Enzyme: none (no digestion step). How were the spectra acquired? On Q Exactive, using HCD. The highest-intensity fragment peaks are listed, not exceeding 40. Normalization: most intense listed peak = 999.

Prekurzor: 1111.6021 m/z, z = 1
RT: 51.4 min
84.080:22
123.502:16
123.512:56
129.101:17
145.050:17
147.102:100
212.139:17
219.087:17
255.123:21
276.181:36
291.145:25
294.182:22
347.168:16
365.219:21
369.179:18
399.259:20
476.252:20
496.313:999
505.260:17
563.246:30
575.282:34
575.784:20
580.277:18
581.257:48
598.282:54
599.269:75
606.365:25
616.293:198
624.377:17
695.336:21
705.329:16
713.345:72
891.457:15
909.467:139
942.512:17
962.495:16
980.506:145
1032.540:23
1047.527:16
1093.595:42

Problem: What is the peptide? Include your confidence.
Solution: KEETQPPVAL 0.99

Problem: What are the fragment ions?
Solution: 84.080 is immonium K-NH3, 294.182 is internal PPV, 365.219 is internal PPVA, 399.259 is y4, 496.313 is y5, 598.282 is b5-H2O, 599.269 is b5-NH3, 616.293 is b5, 624.377 is y6, 695.336 is b6-H2O, 713.345 is b6, 891.457 is b8-H2O, 909.467 is b8, 962.495 is b9-H2O, 980.506 is b9, 1093.595 is p-H2O

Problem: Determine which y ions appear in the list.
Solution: y4, y5 and y6.

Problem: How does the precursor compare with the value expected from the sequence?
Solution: m/z calculated: 1111.5994. Resulting error: +2.5 ppm.

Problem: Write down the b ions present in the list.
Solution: b5, b6, b8 and b9.

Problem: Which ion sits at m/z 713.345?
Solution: The peak at m/z 713.345 is the ion b6, which here means the first 6 residues (KEETQP), charge 1+.